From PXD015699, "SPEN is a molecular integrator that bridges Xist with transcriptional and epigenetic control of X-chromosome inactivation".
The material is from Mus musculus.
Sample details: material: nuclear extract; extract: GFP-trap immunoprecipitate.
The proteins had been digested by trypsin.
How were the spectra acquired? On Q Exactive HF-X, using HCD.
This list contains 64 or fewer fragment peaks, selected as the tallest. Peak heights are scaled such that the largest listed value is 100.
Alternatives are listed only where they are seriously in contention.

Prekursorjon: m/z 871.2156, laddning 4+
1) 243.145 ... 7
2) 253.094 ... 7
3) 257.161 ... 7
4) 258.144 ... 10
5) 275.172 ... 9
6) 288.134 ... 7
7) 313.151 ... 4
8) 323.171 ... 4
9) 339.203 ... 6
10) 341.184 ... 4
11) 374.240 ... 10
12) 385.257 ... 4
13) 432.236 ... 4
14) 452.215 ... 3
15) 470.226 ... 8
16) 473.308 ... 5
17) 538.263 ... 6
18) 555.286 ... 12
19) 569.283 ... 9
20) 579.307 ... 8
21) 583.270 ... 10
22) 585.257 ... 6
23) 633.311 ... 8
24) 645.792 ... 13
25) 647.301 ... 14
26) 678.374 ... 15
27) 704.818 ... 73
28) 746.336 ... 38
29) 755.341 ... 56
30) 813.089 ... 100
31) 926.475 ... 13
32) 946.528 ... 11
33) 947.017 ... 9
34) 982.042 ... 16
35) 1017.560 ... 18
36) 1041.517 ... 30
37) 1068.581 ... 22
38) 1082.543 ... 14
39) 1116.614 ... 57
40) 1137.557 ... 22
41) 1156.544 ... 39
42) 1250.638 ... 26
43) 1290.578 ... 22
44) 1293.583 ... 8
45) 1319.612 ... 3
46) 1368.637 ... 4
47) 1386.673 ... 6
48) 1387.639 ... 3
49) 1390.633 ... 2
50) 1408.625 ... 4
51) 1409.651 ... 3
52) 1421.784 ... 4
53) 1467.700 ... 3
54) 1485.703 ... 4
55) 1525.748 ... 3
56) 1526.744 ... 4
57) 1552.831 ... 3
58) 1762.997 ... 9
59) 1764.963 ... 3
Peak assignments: 243.145 [b2] | 313.151 [internal-PSQ] | 323.171 [b3-NH3] | 339.203 [internal-QPL] | 341.184 [internal-PTAA] | 385.257 [y3] | 452.215 [internal-QEPP] | 470.226 [internal-PTAAE] | 538.263 [b5-NH3] | 555.286 [b5] | 569.283 [b10++] | 583.270 [internal-PLQED] | 946.528 [y16++] | 982.042 [y17++] | 1017.560 [y18++] | 1116.614 [y20++] | 1137.557 [b10] | 1250.638 [b11] | 1552.831 [y13] | 1762.997 [y15]
Possible peptides: {"NKPSQPLQEDLPTAAEPLMEVTKQEPPKPLR": "fairly confident"}
Modified residues: none; Molecular formula: C153H253N41O49S; Error: +1.3 ppm; Explained intensity: 29%; Cleavages seen: 10 of 30; Taxon: Mus musculus; Neutral mass: 3480.833 Da